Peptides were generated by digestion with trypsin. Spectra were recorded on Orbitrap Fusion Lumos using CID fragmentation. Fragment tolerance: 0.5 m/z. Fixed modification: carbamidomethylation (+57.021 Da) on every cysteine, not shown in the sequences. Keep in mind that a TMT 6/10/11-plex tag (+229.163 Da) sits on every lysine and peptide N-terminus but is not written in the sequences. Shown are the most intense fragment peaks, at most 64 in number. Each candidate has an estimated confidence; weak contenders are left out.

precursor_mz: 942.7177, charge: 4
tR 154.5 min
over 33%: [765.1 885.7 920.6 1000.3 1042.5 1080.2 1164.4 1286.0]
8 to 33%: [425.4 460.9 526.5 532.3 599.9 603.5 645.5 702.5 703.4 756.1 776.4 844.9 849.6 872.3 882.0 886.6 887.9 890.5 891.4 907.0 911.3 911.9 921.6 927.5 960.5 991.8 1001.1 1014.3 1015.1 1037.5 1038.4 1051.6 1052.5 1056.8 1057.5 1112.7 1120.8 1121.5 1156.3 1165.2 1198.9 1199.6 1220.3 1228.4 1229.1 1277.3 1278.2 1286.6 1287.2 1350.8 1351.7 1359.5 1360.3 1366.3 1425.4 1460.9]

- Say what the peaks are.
  460.9 b7++; 532.3 y4; 603.5 b4; 645.5 y5; 702.5 b5; 703.4 b5 iso1; 765.1 b12++; 776.4 y6; 849.6 b6; 885.7 b14++; 890.5 y7; 891.4 y7 iso1; 920.6 b7; 921.6 b7 iso1; 1000.3 y14++; 1014.3 b16++; 1037.5 y8; 1038.4 y8 iso1; 1051.6 b8; 1052.5 b8 iso1; 1056.8 y15++; 1120.8 y16++; 1164.4 y17++; 1228.4 y18++; 1286.0 y19++; 1359.5 y20++; 1366.3 b20++

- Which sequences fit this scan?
  ATSNVFAMFDQSQIQEFKEAFNMIDQNR (99%)

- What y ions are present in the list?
  y4, y5, y6, y7, y8, y14, y15, y16, y17, y18, y19 and y20.

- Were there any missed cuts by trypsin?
  Missed sites: 1, after K18.

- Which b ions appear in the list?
  b4, b5, b6, b7, b8, b12, b14, b16 and b20.

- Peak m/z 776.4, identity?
  The peak at m/z 776.4 is y6: the last 6 residues (MIDQNR), charge 1+.